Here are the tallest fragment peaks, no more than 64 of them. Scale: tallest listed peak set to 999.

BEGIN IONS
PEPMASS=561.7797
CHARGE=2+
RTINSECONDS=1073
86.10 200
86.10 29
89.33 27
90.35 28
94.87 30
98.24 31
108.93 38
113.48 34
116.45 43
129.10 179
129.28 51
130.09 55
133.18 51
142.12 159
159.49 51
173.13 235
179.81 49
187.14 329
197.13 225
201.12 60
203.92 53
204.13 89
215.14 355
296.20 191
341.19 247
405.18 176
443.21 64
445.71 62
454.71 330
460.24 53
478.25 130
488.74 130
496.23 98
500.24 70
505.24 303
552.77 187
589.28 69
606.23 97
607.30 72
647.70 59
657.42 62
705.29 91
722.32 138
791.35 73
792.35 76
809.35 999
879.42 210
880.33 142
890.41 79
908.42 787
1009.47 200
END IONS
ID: LTVSDEHHGK
How sure: 0.99
Mods: none; Chemical formula: C47H75N15O17; Mass error: -1.5 ppm; Explained intensity: 79%; Bonds covered: 8 of 9; Source protein: Large ribosomal subunit protein bL34 (rpmH, A0A0H5B4E0); Species: Prevotella intermedia; Residues the ladder does not order: G9-K10
Ion assignments: {"imm. L/I": 86.10, "y1-H2O+": 129.10, "y1-NH3+": 130.09, "int TV-CO": 173.13, "a2+": 187.14, "b2-H2O+": 197.13, "int TV": 201.12, "y2+": 204.13, "b2+": 215.14, "b3-H2O+": 296.20, "y3+": 341.19, "y7++": 405.18, "y8-H2O++": 445.71, "y8++": 454.71, "y4-H2O+": 460.24, "y4+": 478.25, "y9-H2O++": 496.23, "y9++": 505.24, "prec-H2O++": 552.77, "y5-H2O+": 589.28, "y5+": 607.30, "y6-NH3+": 705.29, "y6+": 722.32, "y7-H2O+": 791.35, "y7+": 809.35, "y8-H2O+": 890.41, "y8+": 908.42, "y9+": 1009.47}

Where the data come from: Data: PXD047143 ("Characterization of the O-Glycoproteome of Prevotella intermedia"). Taxonomy: Prevotella intermedia ATCC 25611 = DSM 20706. Recorded for this sample: strain: ATCC 25611. Peptides were produced with trypsin as the protease. Measured on Orbitrap Fusion Lumos.